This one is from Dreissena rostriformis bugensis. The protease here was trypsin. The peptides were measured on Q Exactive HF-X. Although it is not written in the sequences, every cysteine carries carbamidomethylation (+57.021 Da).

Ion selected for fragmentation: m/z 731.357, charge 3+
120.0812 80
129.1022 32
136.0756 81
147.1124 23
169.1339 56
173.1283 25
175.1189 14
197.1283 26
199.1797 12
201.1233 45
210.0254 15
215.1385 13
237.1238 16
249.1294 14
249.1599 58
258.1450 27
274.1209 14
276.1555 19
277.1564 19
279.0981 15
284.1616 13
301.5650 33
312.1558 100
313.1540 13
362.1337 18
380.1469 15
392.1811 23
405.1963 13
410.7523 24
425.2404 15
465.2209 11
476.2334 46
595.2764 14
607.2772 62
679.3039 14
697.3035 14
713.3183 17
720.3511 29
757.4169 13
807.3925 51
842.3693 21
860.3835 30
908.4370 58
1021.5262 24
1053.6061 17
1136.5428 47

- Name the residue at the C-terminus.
  K (lysine).

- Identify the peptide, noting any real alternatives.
  LYDTYGFPVDLTALM(ox)AEEK [99%]

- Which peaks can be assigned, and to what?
  120.0812	immonium F
129.1022	y1-H2O+
136.0756	immonium Y
147.1124	y1+
169.1339	int PV-CO
197.1283	int PV
215.1385	int LT
249.1599	a2+
258.1450	y2-H2O+
276.1555	y2+
277.1564	b2+
279.0981	int YD
312.1558	int PVD
362.1337	int YDT-H2O
380.1469	int YDT
392.1811	b3+
405.1963	y3+
425.2404	int PVDL
476.2334	y4+
713.3183	b6+
807.3925	y7+
842.3693	b7-H2O+
860.3835	b7+
908.4370	y8+
1021.5262	y9+
1136.5428	y10+

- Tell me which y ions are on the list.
  y1, y2, y3, y4, y7, y8, y9 and y10.

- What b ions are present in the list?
  b2, b3, b6 and b7.

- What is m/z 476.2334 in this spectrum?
  Ion: y4+. m/z: 476.2334. Corresponds to the last 4 residues (AEEK), charge 1+.

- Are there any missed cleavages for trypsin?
  There are none.